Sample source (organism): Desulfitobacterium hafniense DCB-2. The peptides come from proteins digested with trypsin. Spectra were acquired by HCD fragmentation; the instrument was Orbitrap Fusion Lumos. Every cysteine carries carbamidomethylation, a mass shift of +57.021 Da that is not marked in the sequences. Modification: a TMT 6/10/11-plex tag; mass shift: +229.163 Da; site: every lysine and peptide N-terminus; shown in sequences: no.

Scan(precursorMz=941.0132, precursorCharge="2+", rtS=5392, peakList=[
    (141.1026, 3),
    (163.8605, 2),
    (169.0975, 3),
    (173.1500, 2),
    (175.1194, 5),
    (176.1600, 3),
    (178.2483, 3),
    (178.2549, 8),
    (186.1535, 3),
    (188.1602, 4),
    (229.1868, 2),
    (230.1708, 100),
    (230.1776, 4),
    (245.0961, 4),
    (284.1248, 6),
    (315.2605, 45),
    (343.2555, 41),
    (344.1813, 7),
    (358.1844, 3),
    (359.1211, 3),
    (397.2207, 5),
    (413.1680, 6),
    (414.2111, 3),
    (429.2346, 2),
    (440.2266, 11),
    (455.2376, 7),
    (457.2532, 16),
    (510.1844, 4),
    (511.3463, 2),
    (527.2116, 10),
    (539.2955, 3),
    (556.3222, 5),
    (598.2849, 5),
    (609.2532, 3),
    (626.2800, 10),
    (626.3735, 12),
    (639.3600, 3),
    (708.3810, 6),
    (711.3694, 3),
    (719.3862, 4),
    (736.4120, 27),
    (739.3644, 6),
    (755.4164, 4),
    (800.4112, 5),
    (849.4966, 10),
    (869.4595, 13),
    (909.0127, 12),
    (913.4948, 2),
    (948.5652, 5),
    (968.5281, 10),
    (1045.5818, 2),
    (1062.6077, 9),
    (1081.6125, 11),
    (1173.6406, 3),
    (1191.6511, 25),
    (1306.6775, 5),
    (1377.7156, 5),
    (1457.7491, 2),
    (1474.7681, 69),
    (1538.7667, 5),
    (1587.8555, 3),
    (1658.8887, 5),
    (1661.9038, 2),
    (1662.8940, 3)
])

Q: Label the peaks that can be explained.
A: {"y1": 175.1194, "cleaved tag": 230.1708, "internal PAD": 284.1248, "a1": 315.2605, "b1": 343.2555, "internal DEN": 359.1211, "internal PADE": 413.1680, "y5-NH3": 440.2266, "y5": 457.2532, "b3": 511.3463, "internal PADEN": 527.2116, "y6-NH3": 539.2955, "y6": 556.3222, "internal PADENV": 626.2800, "b4": 626.3735, "y7-CH4SO": 639.3600, "y8-CH4SO": 736.4120, "b5": 755.4164, "y8": 800.4112, "y9-CH4SO": 849.4966, "b6": 869.4595, "precursor-CH4SO 2+": 909.0127, "y9": 913.4948, "y10-CH4SO": 948.5652, "b7": 968.5281, "y11-CH4SO": 1062.6077, "b8": 1081.6125, "y12-CH4SO": 1191.6511, "y13-CH4SO": 1306.6775, "y14-CH4SO": 1377.7156, "y15-CH4SO": 1474.7681, "y15": 1538.7667}

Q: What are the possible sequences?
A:
1. IPADENVLPM[Oxidation]VPAGGR (prob. 99%)

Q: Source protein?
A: Acetolactate synthase (Dhaf_3617, B8FQU7), residues 540 to 555.

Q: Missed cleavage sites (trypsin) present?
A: Missed cleavages: none.

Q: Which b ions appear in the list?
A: b1, b3, b4, b5, b6, b7 and b8.